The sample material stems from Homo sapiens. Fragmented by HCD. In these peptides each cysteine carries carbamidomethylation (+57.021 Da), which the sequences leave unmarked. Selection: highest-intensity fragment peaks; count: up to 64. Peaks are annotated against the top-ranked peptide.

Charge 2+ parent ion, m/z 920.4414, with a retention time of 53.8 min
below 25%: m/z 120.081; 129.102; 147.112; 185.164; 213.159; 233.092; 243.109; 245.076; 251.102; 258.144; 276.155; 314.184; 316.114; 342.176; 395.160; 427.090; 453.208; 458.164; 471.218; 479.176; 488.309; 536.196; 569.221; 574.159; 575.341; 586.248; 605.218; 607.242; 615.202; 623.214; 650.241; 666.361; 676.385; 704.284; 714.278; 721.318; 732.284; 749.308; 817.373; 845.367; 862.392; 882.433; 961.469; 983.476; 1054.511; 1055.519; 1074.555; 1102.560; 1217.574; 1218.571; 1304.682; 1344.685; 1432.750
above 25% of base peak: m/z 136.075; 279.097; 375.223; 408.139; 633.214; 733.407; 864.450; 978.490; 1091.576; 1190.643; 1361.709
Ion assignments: 1091.576 y10, 978.490 y9, 733.407 y7, 279.097 b2, 136.075 imm. Y, 408.139 b3, 1361.709 y13, 864.450 y8, 1190.643 y11, 375.223 y3, 633.214 b6-NH3, 749.308 b7, 276.155 y2, 575.341 y5, 732.284 b7-NH3, 316.114 int(DEA), 1304.682 y12, 479.176 b4, 650.241 b6, 251.102 a2, 213.159 int(VL), 676.385 y6, 245.076 int(DE), 147.112 y1, 258.144 y2-H2O, 1432.750 y14, 488.309 y4, 185.164 int(VL-CO), 1074.555 y10-NH3, 961.469 y9-NH3, 536.196 b5, 342.176 int(AGNV), 862.392 b8, 721.318 a7, 1344.685 y13-NH3, 129.102 y1-H2O, 845.367 b8-NH3, 243.109 int(AGN)
Likeliest peptide: YDEAGNVLNMGTSIVEK
Probability: 99%
Modifications: none
Molecular formula: C78H126N20O29S
Calculated monoisotopic mass: 1838.8720 Da
Precursor error: -2.1 ppm
Bonds covered: 15 of 16
Taxon: Homo sapiens
Stretches of unproven order: Y1-D2